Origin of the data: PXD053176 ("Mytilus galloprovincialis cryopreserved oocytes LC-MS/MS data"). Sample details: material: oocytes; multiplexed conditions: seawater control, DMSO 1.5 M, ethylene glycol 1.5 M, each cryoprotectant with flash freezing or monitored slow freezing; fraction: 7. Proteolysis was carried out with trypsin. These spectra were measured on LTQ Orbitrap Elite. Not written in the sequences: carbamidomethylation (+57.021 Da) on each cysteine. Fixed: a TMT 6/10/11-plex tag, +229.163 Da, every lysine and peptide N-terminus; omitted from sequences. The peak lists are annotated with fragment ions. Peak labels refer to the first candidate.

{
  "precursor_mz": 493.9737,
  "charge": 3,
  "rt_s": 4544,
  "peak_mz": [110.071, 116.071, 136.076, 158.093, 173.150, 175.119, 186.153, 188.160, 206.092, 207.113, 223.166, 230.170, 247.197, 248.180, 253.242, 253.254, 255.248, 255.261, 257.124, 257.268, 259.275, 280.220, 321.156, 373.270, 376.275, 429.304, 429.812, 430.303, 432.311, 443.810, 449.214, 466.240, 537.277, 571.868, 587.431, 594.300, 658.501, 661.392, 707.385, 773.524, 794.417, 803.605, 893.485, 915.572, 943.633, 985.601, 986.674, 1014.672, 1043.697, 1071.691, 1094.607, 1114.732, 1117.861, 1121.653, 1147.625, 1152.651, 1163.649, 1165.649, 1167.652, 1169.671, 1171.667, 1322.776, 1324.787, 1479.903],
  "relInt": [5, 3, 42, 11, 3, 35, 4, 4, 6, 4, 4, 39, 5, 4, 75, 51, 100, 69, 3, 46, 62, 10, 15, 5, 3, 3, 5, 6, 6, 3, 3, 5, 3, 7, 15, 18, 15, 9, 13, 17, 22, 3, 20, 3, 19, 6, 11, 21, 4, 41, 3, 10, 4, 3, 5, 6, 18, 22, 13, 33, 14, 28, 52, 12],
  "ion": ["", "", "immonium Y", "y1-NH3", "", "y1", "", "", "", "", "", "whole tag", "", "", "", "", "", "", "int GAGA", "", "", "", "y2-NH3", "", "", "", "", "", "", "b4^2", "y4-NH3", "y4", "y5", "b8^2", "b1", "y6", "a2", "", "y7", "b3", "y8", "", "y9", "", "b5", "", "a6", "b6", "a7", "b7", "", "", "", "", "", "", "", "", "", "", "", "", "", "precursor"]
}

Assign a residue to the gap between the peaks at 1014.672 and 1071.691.
The separation is 57.019, consistent with glycine (G) at residue mass 57.021.

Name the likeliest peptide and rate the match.
- KVSLGAGAYR (confidence 0.99)

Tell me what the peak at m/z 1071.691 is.
m/z 1071.691, ion b7, the first 7 residues (KVSLGAG), charge 1+.

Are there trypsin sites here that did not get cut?
1 in total, after K1.

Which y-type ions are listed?
y1, y4, y5, y6, y7, y8 and y9.

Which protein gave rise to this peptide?
Aspartate aminotransferase (MGAL_10B071831, A0A8B6G9A0), residues 57 to 66.